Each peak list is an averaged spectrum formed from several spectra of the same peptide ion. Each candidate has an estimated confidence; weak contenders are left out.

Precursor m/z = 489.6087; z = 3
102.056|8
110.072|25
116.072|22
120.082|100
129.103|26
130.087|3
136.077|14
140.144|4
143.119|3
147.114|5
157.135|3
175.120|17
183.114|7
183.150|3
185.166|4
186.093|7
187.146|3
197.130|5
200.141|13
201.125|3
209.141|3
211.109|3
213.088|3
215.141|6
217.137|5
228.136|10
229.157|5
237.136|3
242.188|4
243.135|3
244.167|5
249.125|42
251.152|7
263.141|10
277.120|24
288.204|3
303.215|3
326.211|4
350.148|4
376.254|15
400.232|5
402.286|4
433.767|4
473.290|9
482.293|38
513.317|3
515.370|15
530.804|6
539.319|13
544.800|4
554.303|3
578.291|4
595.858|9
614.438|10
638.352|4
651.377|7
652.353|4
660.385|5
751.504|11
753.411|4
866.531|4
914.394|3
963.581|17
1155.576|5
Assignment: FELNPDHVLVKR (confidence 0.99)
Monoisotopic mass: 1465.8041 Da; Intensity explained: 69%; From protein: Chaperone protein HtpG (htpG, P0A6Z3); Protein positions: 568-579; Taxon: Escherichia coli; Order taken from the database: none
Peak annotations:
* 175.120 = y1
* 303.215 = y2
* 402.286 = y3
* 515.370 = y4
* 614.438 = y5
* 751.504 = y6
* 376.254 = y6++
* 866.531 = y7
* 433.767 = y7++
* 963.581 = y8
* 482.293 = y8++
* 539.319 = y9++
* 595.858 = y10++
* 660.385 = y11++
* 277.120 = b2
* 473.290 = y8-H2O++
* 530.804 = y9-NH3++
* 651.377 = y11-H2O++
* 638.352 = b11-NH3++
* 249.125 = a2
* 200.141 = internal LN-CO
* 209.141 = internal HV-CO
* 213.088 = internal PD
* 215.141 = internal EL-CO
* 228.136 = internal LN
* 237.136 = internal HV
* 243.135 = internal EL
* 350.148 = internal PDH
* 102.056 = E immonium
* 110.072 = H immonium
* 120.082 = F immonium

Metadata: The sample material stems from Escherichia coli. Ion dissociation was performed by HCD.